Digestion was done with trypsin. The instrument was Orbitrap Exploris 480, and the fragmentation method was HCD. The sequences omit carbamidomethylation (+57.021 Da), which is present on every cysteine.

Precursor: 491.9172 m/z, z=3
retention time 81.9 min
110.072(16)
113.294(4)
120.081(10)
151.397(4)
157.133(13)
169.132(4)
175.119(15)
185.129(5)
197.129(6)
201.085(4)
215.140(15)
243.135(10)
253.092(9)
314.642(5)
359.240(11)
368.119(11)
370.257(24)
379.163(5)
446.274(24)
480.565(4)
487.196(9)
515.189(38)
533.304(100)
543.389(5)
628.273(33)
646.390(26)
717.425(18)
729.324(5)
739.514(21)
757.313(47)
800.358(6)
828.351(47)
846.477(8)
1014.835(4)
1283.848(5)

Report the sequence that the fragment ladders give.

Converting the precursor at m/z 491.9172 (3+) to neutral mass gives 1472.730 Da.

Stepping through the y ions from the C-terminus, beginning from water plus a proton (19.018):
y1 175.119: +156.101 = R
y3 359.240: +184.121 = tentatively A + L/I, order unknown
y4 446.274: +87.034 = S
y5 533.304: +87.030 = S
y6 646.390: +113.086 = L/I
y7 717.425: +71.035 = A
y8 846.477: +129.052 = E
Beyond the last y ion, up to the whole peptide (MH+): 627.26 = an unresolved gap

The b ions, taken from the N-terminus, build up from a proton (1.007):
b2 253.092: +252.085 = tentatively D + H, order unknown
b3 368.119: +115.027 = D
b4 515.189: +147.070 = F
b5 628.273: +113.084 = L/I
b6 757.313: +129.040 = E
b7 828.351: +71.038 = A

Partial sequence: {252.085}DFLEALSS{184.121}R. Leu and Ile weigh the same, so both are written L.

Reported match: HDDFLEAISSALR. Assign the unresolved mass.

HD weighs 252.086, for the gap of 252.085.
AL weighs 184.121, for the gap of 184.121.
The peptide's calculated mass is 1472.726 Da.

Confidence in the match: 0.99
Labelled peaks:
mz,ion
110.072,H immonium
120.081,F immonium
157.133,int AI-CO
175.119,y1
185.129,int AI
201.085,int EA
215.140,int LE-CO
243.135,int LE
253.092,b2
314.642,b5++
359.240,y3
368.119,b3
379.163,b6++
446.274,y4
487.196,a4
515.189,b4
533.304,y5
628.273,b5
646.390,y6
717.425,y7
729.324,a6
757.313,b6
800.358,a7
828.351,b7
846.477,y8